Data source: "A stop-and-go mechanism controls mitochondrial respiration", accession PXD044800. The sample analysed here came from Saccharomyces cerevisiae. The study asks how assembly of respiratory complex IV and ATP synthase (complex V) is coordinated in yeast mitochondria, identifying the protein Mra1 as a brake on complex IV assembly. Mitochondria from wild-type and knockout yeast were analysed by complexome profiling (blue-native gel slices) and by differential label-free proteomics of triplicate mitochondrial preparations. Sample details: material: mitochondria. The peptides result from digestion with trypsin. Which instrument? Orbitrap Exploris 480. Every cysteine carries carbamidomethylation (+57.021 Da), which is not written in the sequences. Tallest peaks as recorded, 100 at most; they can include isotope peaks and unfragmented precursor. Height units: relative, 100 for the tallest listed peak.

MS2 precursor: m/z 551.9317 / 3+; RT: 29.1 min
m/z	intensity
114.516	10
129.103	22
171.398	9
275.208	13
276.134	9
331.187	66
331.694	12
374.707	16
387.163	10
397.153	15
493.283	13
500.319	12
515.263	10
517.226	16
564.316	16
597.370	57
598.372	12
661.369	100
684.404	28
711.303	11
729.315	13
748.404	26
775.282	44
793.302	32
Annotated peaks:
ion	m/z
y2+	275.208
y4+	493.283
y5+	564.316
y6+	661.369
y6++	331.187
y7+	748.404
y7++	374.707
b7+	793.302
b7++	397.153
y1-H2O+	129.103
y5-CH4SO+	500.319
y6-CH4SO+	597.370
y7-CH4SO+	684.404
b3-H2O+	387.163
b7-H2O+	775.282
PAAM(ox)K internal	515.263
y6-CH4SO+ 13C	598.372
Proposed peptide: EM(ox)KGDTDISPAAM(ox)KK
How sure: 90%
Mods: oxidation on M2 and oxidation on M13
Molecular formula: C67H116N18O26S2
Precursor mass error: -1.0 ppm
Explained intensity: 86%
Bond coverage: 6 of 14
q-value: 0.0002
Protein: Small ribosomal subunit protein bS1m (MRP51, Q02950)
Location: 127-141
Precursor neutral mass: 1652.773 Da
Order not shown by the fragments: E1-D7, A12-M13